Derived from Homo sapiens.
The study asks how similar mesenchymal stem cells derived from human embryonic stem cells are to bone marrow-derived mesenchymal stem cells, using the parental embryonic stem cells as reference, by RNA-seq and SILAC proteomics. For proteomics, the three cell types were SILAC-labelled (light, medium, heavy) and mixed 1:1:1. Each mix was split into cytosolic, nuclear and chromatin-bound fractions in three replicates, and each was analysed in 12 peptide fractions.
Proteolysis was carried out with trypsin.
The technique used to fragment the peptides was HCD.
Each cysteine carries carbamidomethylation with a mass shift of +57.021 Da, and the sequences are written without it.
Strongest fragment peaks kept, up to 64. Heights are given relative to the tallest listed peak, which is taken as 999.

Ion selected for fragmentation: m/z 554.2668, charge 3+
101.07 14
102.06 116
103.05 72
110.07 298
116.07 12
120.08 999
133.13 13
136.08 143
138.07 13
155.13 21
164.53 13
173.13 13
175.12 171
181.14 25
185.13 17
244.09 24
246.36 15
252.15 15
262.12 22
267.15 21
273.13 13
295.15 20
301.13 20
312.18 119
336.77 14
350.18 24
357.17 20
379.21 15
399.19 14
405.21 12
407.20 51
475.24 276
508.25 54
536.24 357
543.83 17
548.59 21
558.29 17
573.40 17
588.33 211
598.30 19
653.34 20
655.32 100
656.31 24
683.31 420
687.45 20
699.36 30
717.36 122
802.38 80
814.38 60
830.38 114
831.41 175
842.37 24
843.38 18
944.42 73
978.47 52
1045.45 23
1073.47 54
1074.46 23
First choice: RSYEFFNELYHR
Conf.: 0.99
PTMs: none
Theoretical neutral mass: 1659.7794 Da
Intensity explained: 87%
Bond coverage: 9 of 11
Protein match: DnaJ homolog subfamily C member 13 (DNAJC13, O75165)
Position in protein: 849-860
Measured neutral mass: 1659.779 Da
Order taken from the database: R1-Y3
Peak annotations: Imm-E (102.06), Imm-H (110.07), Imm-F (120.08), Imm-Y (136.08), y1 (175.12), int NE (244.09), int FN (262.12), int YH-28 (273.13), y2-17 (295.15), int YH (301.13), y2 (312.18), y5-18^2 (350.18), int NEL (357.17), a3 (379.21), b3 (407.20), y3 (475.24), a4 (508.25), b4 (536.24), parent-17^3 (548.59), y4 (588.33), b5 (683.31), y5-18 (699.36), y5 (717.36), a6 (802.38), y6-17 (814.38), b6 (830.38), y6 (831.41), b7 (944.42), y7 (978.47), b8 (1073.47)